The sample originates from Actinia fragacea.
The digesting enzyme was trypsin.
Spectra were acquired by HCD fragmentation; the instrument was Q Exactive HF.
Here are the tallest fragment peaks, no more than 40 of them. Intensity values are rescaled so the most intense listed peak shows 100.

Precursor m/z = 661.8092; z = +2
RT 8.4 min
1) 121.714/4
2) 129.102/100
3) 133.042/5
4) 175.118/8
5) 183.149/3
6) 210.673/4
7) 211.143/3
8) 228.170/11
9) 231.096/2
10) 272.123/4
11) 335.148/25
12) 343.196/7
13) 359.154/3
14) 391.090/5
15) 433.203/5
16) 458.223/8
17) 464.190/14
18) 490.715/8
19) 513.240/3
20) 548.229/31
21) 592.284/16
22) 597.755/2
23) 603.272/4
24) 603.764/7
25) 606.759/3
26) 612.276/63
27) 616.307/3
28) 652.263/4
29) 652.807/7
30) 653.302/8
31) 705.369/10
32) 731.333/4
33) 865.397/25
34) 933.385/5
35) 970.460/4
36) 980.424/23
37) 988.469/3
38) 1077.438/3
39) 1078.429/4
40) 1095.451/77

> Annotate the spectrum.
y1 +R	175.12
y2 +C[Carbamidomethyl]	335.15
y3 +E	464.19
y4 +K	592.28
y5 +L	705.37
y6 +C[Carbamidomethyl]	865.40
y6++	433.20
y7 +D	980.42
y7++	490.72
y8 +D	1095.45
y8++	548.23
y9++ +K	612.28
b2 +VK	228.17
b3 +D	343.20
b4 +D	458.22
b6 +C[Carbamidomethyl]L	731.33
b8 +KE	988.47
y8-H2O	1077.44
y8-NH3	1078.43
y9-H2O++	603.27
y9-NH3++	603.76
b2-NH3	211.14
b8-H2O	970.46
parent-H2O++	652.81
parent-NH3++	653.30
int KDD	359.15
int DDC[Carbamidomethyl]	391.09
immonium C(cam)	133.04

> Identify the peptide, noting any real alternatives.
  VKDDC[Carbamidomethyl]LKEC[Carbamidomethyl]R	confident, 99%

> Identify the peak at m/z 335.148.
At m/z 335.148: y2, corresponding to the last 2 residues (CR), charge 1+.

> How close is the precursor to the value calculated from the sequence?
Calculation gives m/z 661.8132, hence an error of -6.1 ppm.

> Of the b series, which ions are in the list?
b2, b3, b4, b6 and b8.

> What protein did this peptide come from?
KappaPI-actitoxin-Avd3e-like (LOC116295041, A0A6P8HTQ4, Actinia tenebrosa), residues 123 to 132.